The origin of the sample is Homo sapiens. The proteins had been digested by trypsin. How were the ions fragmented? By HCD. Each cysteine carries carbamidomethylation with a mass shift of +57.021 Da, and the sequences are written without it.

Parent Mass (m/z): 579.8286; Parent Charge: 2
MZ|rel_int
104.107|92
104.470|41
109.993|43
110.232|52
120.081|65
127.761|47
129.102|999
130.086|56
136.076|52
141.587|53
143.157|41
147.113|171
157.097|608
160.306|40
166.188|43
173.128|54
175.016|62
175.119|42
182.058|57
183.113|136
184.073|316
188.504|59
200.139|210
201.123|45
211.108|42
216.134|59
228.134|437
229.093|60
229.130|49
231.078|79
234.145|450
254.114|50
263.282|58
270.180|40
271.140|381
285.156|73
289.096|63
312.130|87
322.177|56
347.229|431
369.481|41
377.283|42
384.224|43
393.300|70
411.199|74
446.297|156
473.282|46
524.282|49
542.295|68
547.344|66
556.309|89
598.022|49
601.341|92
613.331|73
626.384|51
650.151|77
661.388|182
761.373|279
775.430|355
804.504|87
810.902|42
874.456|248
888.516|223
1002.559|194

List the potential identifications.
(+43.01)-LNLNNTVLSK
How sure: almost certain, 99%
Other candidates: -

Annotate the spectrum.
m/z 129.102: a1
m/z 157.097: b1
m/z 234.145: y2
m/z 228.134: int. NL
m/z 347.229: y3
m/z 271.140: b2
m/z 775.430: y7
m/z 888.516: y8
m/z 200.139: int. NL-28
m/z 1002.559: y9
m/z 661.388: y6
m/z 147.113: y1
m/z 446.297: y4
m/z 183.113: int. TV-18
m/z 547.344: y5
m/z 229.093: int. NN
m/z 216.134: y2-18
m/z 130.086: y1-17
m/z 173.128: int. TV-28
m/z 254.114: b2-17
m/z 201.123: int. TV
m/z 384.224: b3